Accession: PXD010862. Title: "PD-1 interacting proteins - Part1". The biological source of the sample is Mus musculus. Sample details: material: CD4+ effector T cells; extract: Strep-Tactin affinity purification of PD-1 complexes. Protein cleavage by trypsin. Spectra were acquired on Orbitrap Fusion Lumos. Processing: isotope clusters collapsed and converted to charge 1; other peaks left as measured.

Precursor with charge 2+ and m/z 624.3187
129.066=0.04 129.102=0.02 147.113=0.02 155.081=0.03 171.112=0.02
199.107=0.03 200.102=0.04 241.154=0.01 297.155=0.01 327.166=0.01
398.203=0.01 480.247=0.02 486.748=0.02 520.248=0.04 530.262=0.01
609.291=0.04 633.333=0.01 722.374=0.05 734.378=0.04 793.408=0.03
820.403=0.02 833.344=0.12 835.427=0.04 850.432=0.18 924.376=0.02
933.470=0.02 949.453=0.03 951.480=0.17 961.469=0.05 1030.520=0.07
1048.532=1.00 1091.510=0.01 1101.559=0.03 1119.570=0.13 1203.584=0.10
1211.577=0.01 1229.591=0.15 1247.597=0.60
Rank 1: GAAPTGAIETTMK
Assignment confidence: 0.99
Not ruled out: -
Mods: none; Chemical formula: C52H90N14O19S; Calculated mass: 1246.6227 Da; Share of listed intensity explained: 59%; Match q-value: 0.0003; From protein: T-cell-specific guanine nucleotide triphosphate-binding protein 1 (Tgtp1, Q62293); Residues: 85-97; Observed mass: 1246.623 Da; Residues the ladder does not order: G1-A2, T10-M12
Explained peaks: 1048.53 (y(10)+), 850.43 (y(8)+), 951.48 (y(9)+), 1119.57 (y(11)+), 1030.52 (y(10)-H2O+), 722.37 (y(6)+), 200.10 (b(3)+), 609.29 (y(5)+), 129.07 (b(2)+), 793.41 (y(7)+), 199.11 (internal PT), 1101.56 (y(11)-H2O+), 129.10 (y(1)-H2O+), 171.11 (internal PT-CO), 933.47 (y(9)-H2O+), 147.11 (y(1)+), 480.25 (y(4)+), 327.17 (internal APTG), 398.20 (b(5)+), 297.16 (b(4)+)